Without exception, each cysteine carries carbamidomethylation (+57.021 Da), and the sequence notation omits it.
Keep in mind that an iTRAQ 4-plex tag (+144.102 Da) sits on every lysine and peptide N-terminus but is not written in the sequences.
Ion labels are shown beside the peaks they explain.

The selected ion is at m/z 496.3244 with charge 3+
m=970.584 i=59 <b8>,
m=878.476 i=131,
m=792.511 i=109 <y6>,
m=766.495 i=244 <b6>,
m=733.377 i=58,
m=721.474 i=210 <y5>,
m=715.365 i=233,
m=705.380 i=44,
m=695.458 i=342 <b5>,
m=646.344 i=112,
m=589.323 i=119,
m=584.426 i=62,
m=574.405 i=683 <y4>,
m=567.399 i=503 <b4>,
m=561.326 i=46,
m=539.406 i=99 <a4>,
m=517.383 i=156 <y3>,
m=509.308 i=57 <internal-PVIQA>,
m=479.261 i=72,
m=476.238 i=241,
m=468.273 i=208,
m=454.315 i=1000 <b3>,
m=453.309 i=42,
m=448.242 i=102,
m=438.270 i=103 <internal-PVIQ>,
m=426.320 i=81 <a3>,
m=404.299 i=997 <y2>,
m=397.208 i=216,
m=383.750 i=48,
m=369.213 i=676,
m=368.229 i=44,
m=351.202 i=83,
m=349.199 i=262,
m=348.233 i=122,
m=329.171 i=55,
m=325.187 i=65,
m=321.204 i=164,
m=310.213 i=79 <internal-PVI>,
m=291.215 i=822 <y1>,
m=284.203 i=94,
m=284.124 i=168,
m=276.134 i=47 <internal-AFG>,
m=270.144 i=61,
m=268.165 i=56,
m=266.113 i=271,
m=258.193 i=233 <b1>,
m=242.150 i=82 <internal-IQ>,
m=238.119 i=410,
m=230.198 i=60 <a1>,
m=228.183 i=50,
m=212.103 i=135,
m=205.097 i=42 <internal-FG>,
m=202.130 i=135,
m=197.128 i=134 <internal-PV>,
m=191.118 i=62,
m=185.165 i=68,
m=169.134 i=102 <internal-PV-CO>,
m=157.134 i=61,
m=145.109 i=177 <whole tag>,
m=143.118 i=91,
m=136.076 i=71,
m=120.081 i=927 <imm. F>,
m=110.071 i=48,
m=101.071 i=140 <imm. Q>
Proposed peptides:
  IPVIQAFGILK, probability 99%
Calculated mass: 1485.9527 Da
Precursor error: -0.9 ppm
Share of listed intensity explained: 60%
Backbone bonds with an ion: 9 of 10
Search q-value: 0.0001
Precursor neutral mass: 1485.951 Da
Cleavage: one end was not made by the enzyme
Stretches of unproven order: P2-V3

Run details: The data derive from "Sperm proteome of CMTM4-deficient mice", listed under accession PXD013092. Sampled organism(s): Mus musculus. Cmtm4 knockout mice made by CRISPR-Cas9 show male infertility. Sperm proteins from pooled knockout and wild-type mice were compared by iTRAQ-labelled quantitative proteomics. Protease used: trypsin. For these measurements the instrument was Q Exactive.